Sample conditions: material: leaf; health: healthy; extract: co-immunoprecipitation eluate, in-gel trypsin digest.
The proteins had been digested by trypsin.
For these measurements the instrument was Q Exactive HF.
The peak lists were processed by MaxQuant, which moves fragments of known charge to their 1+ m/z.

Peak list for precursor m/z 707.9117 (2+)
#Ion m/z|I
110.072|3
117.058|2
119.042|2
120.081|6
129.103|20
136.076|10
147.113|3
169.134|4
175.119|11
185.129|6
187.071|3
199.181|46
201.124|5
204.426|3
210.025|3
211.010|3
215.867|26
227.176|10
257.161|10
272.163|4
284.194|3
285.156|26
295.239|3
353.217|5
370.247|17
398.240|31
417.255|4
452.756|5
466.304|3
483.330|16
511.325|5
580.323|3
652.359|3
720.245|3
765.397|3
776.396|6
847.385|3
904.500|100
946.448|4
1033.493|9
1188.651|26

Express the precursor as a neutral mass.
The calculation (m/z − 1.00728) × 2 returns 1413.809 Da.

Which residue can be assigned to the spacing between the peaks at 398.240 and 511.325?
Gap 113.085: leucine or isoleucine (L/I), residue mass 113.084.

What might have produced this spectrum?
IIGGGLPVGAYGGRK
Match confidence: 99%

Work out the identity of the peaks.
y1-18 129.103; Imm-Y 136.076; y1 147.113; a2 199.181; b2 227.176; b3 284.194; int. IGGG 285.156; a5 370.247; b5 398.240; y4 417.255; y9^2 452.756; a6 483.330; b6 511.325; y5 580.323; y9 904.500; y13 1188.651

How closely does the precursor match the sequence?
The theoretical m/z is 707.9119, which gives an error of -0.3 ppm.

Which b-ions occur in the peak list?
b2, b3, b5 and b6.

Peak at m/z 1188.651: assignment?
That's y13 at m/z 1188.651, in other words the last 13 residues (GGGLPVGAYGGRK), charge 1+.